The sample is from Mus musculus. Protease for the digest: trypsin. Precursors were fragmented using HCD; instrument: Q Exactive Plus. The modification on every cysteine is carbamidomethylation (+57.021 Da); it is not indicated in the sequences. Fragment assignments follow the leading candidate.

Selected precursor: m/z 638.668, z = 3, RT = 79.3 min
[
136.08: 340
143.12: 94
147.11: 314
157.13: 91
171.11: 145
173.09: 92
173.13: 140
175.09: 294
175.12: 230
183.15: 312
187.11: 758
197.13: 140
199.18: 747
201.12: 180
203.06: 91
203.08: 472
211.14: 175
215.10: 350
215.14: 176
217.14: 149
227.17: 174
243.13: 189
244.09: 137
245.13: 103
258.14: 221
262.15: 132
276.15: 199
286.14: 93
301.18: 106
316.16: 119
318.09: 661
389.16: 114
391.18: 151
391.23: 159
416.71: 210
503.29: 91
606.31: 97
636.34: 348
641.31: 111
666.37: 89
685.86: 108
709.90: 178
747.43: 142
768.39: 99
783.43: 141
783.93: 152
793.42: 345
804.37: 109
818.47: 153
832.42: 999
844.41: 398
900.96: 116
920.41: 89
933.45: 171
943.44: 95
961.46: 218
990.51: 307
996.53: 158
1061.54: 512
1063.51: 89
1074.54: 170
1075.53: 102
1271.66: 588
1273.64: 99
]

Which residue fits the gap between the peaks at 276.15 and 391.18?
For a gap of 115.03, the match is aspartate (D), with residue mass 115.03.

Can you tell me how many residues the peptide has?
Its length is 16 residues.

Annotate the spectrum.
199.18 -> a2, 318.09 -> internal SDD, 1271.66 -> y10, 1061.54 -> y8, 844.41 -> y14^2, 636.34 -> y10^2, 136.08 -> immonium Y, 147.11 -> y1, 258.14 -> y2-18, 276.15 -> y2, 227.17 -> b2, 391.18 -> y3, 900.96 -> y15^2, 641.31 -> y5, 685.86 -> y11^2, 1273.64 -> b11

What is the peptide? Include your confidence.
ILSDDVPIKEYHIDEK - 99%
Probable co-eluting peptide: AMLEPENTPFK, 2+, precursor 638.81. Ions: 203.08 -> b2, 391.23 -> y3, 832.42 -> y7, 961.46 -> y8, 1074.54 -> y9